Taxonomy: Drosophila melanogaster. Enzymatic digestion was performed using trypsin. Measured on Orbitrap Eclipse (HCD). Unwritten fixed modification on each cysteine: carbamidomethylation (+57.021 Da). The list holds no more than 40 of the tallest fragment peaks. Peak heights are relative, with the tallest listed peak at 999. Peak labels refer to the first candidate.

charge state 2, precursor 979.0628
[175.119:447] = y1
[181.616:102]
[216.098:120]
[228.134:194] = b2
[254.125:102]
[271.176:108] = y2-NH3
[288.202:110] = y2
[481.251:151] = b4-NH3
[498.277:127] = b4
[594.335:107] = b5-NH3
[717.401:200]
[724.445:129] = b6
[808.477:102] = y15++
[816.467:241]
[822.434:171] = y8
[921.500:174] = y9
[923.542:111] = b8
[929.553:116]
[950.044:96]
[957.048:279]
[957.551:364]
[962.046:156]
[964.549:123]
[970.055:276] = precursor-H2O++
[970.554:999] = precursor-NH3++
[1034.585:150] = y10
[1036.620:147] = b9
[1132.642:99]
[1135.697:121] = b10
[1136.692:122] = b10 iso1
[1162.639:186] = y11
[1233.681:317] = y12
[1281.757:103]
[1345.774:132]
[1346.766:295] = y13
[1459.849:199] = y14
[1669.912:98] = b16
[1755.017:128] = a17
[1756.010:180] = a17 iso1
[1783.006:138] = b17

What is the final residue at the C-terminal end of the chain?
Arginine, symbol R.

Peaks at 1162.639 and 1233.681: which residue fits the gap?
Peak-to-peak difference 71.042; matches alanine (A), residue mass 71.037.

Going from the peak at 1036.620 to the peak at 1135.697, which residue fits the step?
The residue matching the gap of 99.077 is valine (V), residue mass 99.068.

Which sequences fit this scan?
#1 NLNRLIAQIVSSTTASLR (firm, 99%)
Likely also present: FAYNTGPLM[Oxidation]GMATAFTLTTLVATNARGK, 3+, precursor 978.83. Ions: y7 717.401, y8 816.467, y9 929.553, y13 1345.774